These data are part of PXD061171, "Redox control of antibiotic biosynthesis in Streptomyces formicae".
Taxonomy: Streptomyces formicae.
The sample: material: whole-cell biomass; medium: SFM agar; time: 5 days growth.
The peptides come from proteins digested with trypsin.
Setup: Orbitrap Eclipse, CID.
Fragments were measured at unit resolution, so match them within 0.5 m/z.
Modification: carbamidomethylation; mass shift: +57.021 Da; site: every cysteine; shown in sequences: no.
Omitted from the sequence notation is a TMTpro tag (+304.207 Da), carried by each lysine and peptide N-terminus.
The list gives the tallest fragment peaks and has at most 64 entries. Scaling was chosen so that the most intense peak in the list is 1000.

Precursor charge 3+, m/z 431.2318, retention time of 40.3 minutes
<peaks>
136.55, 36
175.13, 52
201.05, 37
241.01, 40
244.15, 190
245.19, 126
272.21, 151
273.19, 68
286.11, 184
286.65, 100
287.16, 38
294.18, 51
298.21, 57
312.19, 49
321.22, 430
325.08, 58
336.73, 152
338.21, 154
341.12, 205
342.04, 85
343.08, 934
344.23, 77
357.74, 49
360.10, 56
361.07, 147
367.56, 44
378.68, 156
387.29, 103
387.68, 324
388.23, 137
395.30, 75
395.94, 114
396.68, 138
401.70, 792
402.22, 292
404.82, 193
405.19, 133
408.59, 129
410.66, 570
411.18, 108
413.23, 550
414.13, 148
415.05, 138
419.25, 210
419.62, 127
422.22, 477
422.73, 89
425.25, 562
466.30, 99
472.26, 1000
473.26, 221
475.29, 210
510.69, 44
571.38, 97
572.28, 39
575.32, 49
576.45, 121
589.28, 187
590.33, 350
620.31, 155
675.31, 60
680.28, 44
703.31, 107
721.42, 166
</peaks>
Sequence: EGETVEAPR
Probability correct: 99%
Mods: only the fixed ones; Calculated monoisotopic mass: 1290.6740 Da; Mass error: -0.4 ppm; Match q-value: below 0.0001; Protein match: Uncharacterized protein (KY5_2708c, A0A291Q881); Protein positions: 44-52; Organism: Streptomyces formicae; Order not shown by the fragments: E1-E3
Identified fragments: y1 = 175.13 | y2 = 272.21 | y5++ = 286.11 | y6++ = 336.73 | y3 = 343.08 | y7++ or b5-H2O++ = 401.70 | b5++ = 410.66 | prec-H2O+++ = 425.25 | b6-H2O++ = 466.30 | y4 = 472.26 | b6++ = 475.29 | b7++ = 510.69 | y5 = 571.38 | y5 isotope = 572.28 | b3 = 620.31 | b4 = 721.42